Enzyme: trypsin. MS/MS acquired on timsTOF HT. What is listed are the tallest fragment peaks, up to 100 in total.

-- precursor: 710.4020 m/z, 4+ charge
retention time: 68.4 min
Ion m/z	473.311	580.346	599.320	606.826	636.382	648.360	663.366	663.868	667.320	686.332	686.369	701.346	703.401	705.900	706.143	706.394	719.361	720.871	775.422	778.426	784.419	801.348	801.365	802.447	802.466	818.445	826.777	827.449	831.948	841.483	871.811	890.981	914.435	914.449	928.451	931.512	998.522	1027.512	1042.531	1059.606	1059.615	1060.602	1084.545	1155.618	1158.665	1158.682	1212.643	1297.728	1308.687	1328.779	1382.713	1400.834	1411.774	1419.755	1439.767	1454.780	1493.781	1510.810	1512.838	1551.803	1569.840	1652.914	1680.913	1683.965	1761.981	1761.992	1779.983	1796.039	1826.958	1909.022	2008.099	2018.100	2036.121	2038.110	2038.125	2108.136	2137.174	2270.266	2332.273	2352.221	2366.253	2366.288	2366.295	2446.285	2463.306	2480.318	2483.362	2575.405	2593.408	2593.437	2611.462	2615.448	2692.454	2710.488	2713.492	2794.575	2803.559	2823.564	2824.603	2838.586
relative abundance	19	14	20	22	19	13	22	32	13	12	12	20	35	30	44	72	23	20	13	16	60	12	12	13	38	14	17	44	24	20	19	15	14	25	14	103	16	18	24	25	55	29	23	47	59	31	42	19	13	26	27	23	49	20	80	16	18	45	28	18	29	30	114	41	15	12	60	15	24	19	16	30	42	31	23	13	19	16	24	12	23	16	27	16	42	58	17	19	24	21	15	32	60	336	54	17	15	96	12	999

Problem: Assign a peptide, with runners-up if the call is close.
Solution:
* KPGMTREELIGINAGIVKEVTENLVK - 0.99

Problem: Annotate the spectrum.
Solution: 2838.586 precursor+, 2710.488 y25+, 1680.913 b16+, 931.512 y8+, 1439.767 b13+, 706.394 precursor-NH3++++ 13C, 2692.454 b25+, 1779.983 b17+, 784.419 b15++, 1158.665 y10+, 2480.318 b23+, 1411.774 a13+, 1155.618 b10+, 1510.810 b14+, 706.143 precursor-NH3++++, 827.449 b23+++, 2463.306 b23-NH3+, 1212.643 b11+, 1683.965 y16+, 802.466 y7+, 703.401 y6+, 663.868 b12++ 13C, 705.900 precursor-H2O++++, 1652.914 a16+, 1060.602 y9+ 13C, 1328.779 y12+, 1059.606 y9+, 831.948 b16-H2O++, 2593.408 b24+, 1042.531 b9+, 606.826 b11++, 663.366 b12++, 473.311 y4+, 2575.405 b24-H2O+, 871.811 y24+++, 636.382 y11++, 1493.781 b14-NH3+, 2366.288 b22+, 1761.981 b17-H2O+, 775.422 b15-H2O++, 1308.687 b12-NH3+, 686.369 y6-NH3+